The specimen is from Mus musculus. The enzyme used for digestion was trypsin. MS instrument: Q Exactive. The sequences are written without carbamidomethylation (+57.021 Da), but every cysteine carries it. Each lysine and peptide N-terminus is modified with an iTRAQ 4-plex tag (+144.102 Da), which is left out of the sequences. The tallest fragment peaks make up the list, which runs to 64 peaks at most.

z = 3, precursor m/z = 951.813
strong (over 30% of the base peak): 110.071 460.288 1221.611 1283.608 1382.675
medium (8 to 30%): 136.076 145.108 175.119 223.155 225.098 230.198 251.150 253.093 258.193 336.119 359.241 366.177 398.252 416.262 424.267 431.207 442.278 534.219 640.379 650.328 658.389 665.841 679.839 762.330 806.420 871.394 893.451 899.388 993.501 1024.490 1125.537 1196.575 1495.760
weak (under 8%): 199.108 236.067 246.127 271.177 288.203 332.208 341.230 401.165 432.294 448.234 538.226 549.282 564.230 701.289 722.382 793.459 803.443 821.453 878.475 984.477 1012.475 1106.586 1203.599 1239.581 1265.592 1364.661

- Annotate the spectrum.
    175.119 y_1 +R
  288.203 y_2 +L
  448.234 y_3 +C
  549.282 y_4 +T
  650.328 y_5 +T
  806.420 y_7 +GV
  893.451 y_8 +S
  1024.490 y_9 +M
  1125.537 y_10 +T
  1196.575 y_11 +A
  1283.608 y_12 +S
  1382.675 y_13 +V
  1495.760 y_14 +L
  258.193 b_1 +L
  359.241 b_2 +T
  460.288 b_3 +T
  658.389 b_5 +PT
  821.453 b_6 +Y
  878.475 b_7 +G
  993.501 b_8 +D
  1106.586 b_9 +L
  1221.611 b_10 +N(+0.98)
  679.839 b_11(2+) +H
  1203.599 b_22(2+)
  271.177 y_2-NH3
  431.207 y_3-NH3
  1265.592 y_12-H2O
  1364.661 y_13-H2O
  1239.581 y_23-NH3(2+)
  341.230 b_2-H2O
  442.278 b_3-H2O
  640.379 b_5-H2O
  803.443 b_6-H2O
  230.198 a_1
  432.294 a_3
  793.459 a_6
  199.108 TP internal
  223.155 HL-CO internal
  225.098 N(+0.98)H-CO internal
  251.150 HL internal
  253.093 N(+0.98)H internal
  336.119 YGD internal
  366.177 LN(+0.98)H internal
  401.165 GDLN(+0.98) internal
  534.219 PTYGD internal
  110.071 Imm-H
  136.076 Imm-Y
  145.108 whole tag

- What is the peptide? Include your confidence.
  LTTPTYGDLN(+0.98)HLVSATMSGVTTCLR
Estimated confidence: 99%

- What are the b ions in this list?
  b1, b2, b3, b5, b6, b7, b8, b9, b10, b11 and b22.